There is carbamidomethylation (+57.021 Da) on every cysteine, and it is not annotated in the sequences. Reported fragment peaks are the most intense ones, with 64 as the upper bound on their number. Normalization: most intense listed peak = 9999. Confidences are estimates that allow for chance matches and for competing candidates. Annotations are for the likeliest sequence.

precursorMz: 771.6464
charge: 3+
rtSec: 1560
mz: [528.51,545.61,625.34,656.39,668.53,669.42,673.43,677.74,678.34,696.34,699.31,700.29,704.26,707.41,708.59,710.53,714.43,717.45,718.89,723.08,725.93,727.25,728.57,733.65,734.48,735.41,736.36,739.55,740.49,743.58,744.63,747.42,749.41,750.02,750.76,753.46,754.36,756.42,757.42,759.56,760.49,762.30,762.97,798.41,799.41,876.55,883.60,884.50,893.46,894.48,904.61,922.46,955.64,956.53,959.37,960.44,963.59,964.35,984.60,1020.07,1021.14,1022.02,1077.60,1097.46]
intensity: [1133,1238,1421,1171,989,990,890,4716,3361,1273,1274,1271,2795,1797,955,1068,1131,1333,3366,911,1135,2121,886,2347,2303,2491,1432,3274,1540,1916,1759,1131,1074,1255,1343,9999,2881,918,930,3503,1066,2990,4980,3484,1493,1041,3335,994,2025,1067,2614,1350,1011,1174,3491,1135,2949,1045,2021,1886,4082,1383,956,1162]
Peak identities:
m/z 893.46: y7
m/z 1097.46: y9
m/z 677.74: y11(2+)
m/z 1020.07: y17(2+)
m/z 959.37: b8
m/z 876.55: b15(2+)
m/z 894.48: y7+i
m/z 960.44: b8+i
Peptide candidates:
- NCKPTDENPCGFDSECLNR 90%
Mods: only the fixed ones; Molecular formula: C91H141N29O36S3; Monoisotopic mass: 2311.9256 Da; Precursor error: -3.6 ppm; Matched intensity: 13%; Cleavages seen: 5 of 18; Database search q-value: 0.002; Precursor neutral mass: 2311.917 Da; Specificity: one end was not made by the enzyme

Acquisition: Sample details: run type: standard; material: synthetic tryptic peptide pool. Instrument = Orbitrap Fusion ETD; fragmentation = CID. Low-resolution MS/MS; allow 0.5 m/z on fragment masses. Sample: chemically synthesised peptides.